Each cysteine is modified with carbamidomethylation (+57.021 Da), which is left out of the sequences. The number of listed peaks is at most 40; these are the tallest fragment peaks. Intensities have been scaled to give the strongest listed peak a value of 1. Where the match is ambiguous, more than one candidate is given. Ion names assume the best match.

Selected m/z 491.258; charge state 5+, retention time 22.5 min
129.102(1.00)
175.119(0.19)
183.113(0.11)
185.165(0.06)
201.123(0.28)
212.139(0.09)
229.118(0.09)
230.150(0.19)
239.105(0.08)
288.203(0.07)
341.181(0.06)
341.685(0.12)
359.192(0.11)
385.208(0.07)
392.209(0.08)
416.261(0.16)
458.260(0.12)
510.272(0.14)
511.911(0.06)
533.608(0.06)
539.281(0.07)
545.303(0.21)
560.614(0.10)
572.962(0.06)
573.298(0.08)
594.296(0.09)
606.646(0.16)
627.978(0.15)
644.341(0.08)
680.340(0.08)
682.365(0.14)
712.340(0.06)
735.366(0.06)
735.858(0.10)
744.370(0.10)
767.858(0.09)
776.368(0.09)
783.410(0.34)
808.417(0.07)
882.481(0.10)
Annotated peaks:
m/z 175.119: y1 +R
m/z 288.203: y2 +I
m/z 416.261: y3 +Q
m/z 545.303: y4 +E
m/z 682.365: y5 +H
m/z 341.685: y5^2
m/z 783.410: y6 +T
m/z 392.209: y6^2
m/z 882.481: y7 +V
m/z 510.272: y8^2 +H
m/z 712.340: y11^2 +EQM[+15.9949]
m/z 776.368: y12^2 +Q
m/z 560.614: y13^3 +K
m/z 594.296: y14^3 +T
m/z 627.978: y15^3 +T
m/z 230.150: b2 +TK
m/z 359.192: b3 +E
m/z 458.260: b4 +V
m/z 680.340: y11-64^2
m/z 744.370: y12-64^2
m/z 767.858: y12-17^2
m/z 212.139: b2-18
m/z 341.181: b3-18
m/z 183.113: internal VT-18
m/z 201.123: internal VT
m/z 229.118: internal EV
Interpretation: TKEVITTKQEQM[+15.9949]HVTHEQIR
Est. probability: 0.99
Alternative assignments: none close
Elemental formula: C103H174N32O35S
Calculated monoisotopic mass: 2451.2540 Da
Explained intensity: 62%
Bond coverage: 16 of 19
Protein: Titin (TTN, Q8WZ42)
Position in protein: 495-514
Protein's organism: Homo sapiens
Precursor neutral mass: 2451.254 Da
Order not shown by the fragments: T1-K2, E10-M12

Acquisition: Organism(s): Homo sapiens. Sample conditions: clinical group: histologically normal; time: fetal; material: heart; extract: basic reversed-phase peptide fractionation; method: basic reversed-phase fractionation, LTQ Orbitrap Elite; fraction: 28. Protease: trypsin. Fragment ions were generated by HCD.